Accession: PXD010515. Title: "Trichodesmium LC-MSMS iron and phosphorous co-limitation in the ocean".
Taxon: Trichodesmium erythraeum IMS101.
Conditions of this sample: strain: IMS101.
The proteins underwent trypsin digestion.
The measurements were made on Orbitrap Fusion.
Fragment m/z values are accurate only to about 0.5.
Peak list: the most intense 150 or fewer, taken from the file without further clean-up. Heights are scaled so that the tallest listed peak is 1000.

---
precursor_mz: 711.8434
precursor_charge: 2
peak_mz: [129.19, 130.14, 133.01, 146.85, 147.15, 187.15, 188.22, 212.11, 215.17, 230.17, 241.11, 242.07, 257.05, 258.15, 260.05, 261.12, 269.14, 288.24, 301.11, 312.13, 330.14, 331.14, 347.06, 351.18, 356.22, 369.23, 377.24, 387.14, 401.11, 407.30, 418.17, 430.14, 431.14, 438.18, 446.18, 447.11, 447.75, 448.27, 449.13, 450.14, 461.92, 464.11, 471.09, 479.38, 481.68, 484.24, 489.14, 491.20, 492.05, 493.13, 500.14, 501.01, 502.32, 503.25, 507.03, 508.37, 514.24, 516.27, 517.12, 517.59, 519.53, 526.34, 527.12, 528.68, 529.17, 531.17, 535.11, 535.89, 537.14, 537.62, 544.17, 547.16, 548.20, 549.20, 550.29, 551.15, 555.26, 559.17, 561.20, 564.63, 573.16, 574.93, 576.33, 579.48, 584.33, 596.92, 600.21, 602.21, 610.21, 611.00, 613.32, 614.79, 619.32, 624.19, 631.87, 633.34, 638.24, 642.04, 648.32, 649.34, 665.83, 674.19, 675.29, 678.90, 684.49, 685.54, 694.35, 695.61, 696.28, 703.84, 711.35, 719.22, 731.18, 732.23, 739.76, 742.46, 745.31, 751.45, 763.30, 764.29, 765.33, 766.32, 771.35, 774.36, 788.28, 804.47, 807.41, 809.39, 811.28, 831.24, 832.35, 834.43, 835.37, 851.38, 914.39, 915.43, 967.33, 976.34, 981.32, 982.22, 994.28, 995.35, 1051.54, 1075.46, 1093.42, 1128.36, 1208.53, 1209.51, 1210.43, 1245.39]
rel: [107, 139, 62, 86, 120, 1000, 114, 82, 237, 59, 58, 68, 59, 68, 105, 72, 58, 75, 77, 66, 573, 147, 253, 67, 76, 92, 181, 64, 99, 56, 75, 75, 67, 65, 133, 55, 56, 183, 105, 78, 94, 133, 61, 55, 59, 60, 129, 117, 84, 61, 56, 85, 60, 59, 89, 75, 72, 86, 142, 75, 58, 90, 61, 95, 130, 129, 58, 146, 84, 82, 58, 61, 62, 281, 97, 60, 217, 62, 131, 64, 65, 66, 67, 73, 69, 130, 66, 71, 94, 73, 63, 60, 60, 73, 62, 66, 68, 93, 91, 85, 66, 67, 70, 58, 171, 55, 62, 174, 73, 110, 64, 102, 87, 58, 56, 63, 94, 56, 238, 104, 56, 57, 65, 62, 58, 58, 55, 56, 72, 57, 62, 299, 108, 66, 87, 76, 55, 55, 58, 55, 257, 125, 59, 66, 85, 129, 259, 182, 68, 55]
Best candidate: TLDVC[Carbamidomethyl]ADVTATEK
Assignment confidence: firm, 99%
Elemental formula: C58H99N15O24S
Calculated mass: 1421.6708 Da
Precursor error: +1.0 ppm
Cleavages seen: 10 of 12
Protein match: Serine phosphatase (Tery_5014, Q10UZ8)
Measured neutral mass: 1421.672 Da
Peaks accounted for:
ion	m/z
y1-NH3	130.14
y1	147.15
a2	187.15
b2	215.17
y2-H2O	258.15
b3-H2O	312.13
b3	330.14
y3	377.24
a4	401.11
y4	448.27
y5-H2O	531.17
y5	549.20
y5 13C	550.29
a5	561.20
y6	648.32
y7-H2O	745.31
y7	763.30
y7 13C	764.29
y8	834.43
y8 13C	835.37
y9	994.28
y9 13C	995.35
y10-H2O	1075.46
y10	1093.42
y11	1208.53
y11 13C	1209.51